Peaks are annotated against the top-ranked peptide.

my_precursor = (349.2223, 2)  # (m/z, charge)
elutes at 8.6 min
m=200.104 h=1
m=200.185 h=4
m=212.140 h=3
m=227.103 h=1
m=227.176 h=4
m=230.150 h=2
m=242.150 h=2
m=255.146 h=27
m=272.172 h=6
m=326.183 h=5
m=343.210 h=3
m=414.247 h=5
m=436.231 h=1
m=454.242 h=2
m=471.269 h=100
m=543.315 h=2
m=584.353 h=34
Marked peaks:
- 272.17: y2 +PR
- 343.21: y3 +A
- 414.25: y4 +A
- 471.27: y5 +G
- 584.35: y6 +L
- 227.18: b2 +IL
- 255.15: y2-NH3
- 326.18: y3-NH3
- 454.24: y5-NH3
- 200.10: internal-GAA
- 242.15: internal-LGA
Proposed sequence: ILGAAPR
Conf.: 99%
Other candidates: none found
Monoisotopic mass: 696.4283 Da; Mass error: +2.6 ppm; Intensity explained: 94%; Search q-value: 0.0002; Source protein: Arylphorin-like (LOC113516215, A0ABM3N0F0); Neutral mass: 696.430 Da

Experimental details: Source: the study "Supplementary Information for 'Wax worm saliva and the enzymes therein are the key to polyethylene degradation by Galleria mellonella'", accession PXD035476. Sample from Galleria mellonella. The study asks whether wax worm (Galleria mellonella larva) saliva and its enzymes oxidize and depolymerize polyethylene. Saliva proteins were profiled by shotgun proteomics, and fractions from size exclusion and ion exchange chromatography were analysed to narrow down candidate oxidases. Experimental condition: material: saliva; time: larva; medium: beeswax. Digest: trypsin. The peptides were measured on Q Exactive HF.